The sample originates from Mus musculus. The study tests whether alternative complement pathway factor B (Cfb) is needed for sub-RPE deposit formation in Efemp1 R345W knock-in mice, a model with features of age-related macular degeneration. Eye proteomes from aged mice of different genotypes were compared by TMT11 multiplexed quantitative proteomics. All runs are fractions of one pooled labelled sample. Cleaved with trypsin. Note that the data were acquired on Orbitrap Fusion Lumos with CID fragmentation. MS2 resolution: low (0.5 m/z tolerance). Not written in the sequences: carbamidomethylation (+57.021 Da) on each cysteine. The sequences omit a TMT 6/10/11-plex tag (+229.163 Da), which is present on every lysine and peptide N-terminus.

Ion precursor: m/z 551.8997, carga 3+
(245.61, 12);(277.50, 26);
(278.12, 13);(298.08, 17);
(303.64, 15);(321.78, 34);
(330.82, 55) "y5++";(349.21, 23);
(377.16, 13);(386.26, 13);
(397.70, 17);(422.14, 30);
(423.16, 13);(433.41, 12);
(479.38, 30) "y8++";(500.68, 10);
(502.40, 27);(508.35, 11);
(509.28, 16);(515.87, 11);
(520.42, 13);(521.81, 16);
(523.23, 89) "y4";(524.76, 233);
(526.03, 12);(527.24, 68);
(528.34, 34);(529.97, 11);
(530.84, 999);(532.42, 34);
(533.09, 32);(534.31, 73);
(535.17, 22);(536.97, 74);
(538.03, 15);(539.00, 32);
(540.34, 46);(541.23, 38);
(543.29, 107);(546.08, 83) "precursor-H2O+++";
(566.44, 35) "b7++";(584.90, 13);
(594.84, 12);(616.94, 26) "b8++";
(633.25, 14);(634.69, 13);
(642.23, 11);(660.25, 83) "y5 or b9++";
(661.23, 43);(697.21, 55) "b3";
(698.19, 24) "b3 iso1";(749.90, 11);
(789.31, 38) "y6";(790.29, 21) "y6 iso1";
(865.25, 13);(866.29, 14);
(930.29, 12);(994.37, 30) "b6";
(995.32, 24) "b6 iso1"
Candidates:
1. CM[Oxidation]CPAEHTSCR (98%)
Modifications: oxidation on M2; Explained intensity: 20%; Cleavages seen: 5 of 10; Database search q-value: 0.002; Organism: Mus musculus